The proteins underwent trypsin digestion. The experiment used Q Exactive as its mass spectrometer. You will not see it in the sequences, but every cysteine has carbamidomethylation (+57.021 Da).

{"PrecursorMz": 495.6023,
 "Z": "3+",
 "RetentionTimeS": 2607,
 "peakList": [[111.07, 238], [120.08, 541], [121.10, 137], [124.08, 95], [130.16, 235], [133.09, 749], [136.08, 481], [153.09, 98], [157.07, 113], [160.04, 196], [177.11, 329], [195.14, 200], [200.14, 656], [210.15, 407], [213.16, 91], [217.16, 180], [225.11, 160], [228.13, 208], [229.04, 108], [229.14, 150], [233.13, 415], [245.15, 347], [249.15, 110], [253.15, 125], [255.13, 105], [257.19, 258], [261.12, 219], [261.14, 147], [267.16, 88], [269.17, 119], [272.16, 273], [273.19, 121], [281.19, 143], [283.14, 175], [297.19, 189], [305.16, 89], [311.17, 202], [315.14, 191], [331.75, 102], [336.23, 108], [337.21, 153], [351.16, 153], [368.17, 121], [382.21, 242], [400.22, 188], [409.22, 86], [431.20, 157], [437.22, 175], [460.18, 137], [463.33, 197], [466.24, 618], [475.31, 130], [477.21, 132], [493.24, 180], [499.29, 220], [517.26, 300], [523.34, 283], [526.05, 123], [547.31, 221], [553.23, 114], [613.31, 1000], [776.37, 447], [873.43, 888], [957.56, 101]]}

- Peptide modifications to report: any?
  The answer is no.

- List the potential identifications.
  NITAVIPYFGYAR
Chance of being right: 0.99

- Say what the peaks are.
  409.22 [y(3)], 466.24 [y(4)], 613.31 [y(5)], 776.37 [y(6)], 873.43 [y(7)], 437.22 [y(7) 2+], 228.13 [b(2)], 400.22 [b(4)], 499.29 [b(5)], 225.11 [y(4)-NH3 2+], 311.17 [b(3)-H2O], 382.21 [b(4)-H2O], 200.14 [a(2)], 233.13 [int. PY-CO], 261.12 [int. PY], 272.16 [int. TAV], 120.08 [F immonium], 136.08 [Y immonium]